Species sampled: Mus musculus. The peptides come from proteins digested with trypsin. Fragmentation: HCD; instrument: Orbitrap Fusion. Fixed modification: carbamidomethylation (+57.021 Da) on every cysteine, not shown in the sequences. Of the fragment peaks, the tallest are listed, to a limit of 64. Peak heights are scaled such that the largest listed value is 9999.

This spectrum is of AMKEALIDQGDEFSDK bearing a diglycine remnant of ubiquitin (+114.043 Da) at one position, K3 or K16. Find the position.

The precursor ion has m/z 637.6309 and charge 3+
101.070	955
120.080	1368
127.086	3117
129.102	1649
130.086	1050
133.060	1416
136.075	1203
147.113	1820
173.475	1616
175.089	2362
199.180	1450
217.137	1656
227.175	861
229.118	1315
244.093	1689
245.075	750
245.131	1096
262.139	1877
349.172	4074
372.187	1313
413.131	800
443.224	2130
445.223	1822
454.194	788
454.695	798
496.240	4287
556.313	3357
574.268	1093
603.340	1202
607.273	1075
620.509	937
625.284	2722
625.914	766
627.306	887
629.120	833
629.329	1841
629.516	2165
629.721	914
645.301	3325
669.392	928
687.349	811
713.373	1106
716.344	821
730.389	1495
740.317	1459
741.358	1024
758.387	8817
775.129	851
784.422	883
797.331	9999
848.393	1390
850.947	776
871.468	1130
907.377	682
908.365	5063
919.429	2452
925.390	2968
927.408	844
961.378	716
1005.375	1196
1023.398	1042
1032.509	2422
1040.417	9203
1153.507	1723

The peptide is AMK(gg)EALIDQGDEFSDK; the site is K3. The ions b6 at 758.387, y7 at 797.331 and y9 at 1040.417 fit K3 and not K16.

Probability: 0.99
Peaks accounted for: 101.07: immonium Q, 120.08: immonium F, 129.10: y1-H2O, 130.09: y1-NH3, 147.11: y1, 175.09: y3 2+, 199.18: LI-CO internal, 227.18: LI internal, 229.12: ID internal, 244.09: DQ internal, 245.08: DE internal, 262.14: y2, 349.17: y3, 372.19: K(gg)E internal, 443.22: K(gg)EA internal, 445.22: b3, 454.19: y8-H2O 2+, 454.70: y8-H2O 2+ 13C, 496.24: y4, 556.31: K(gg)EAL internal, 574.27: b4, 607.27: y5-H2O, 625.28: y5, 645.30: b5, 730.39: a6, 740.32: y6, 741.36: b6-NH3, 758.39: b6, 797.33: y7, 871.47: b7, 907.38: y8-H2O, 908.37: y8-NH3, 925.39: y8, 1023.40: y9-NH3, 1040.42: y9, 1153.51: y10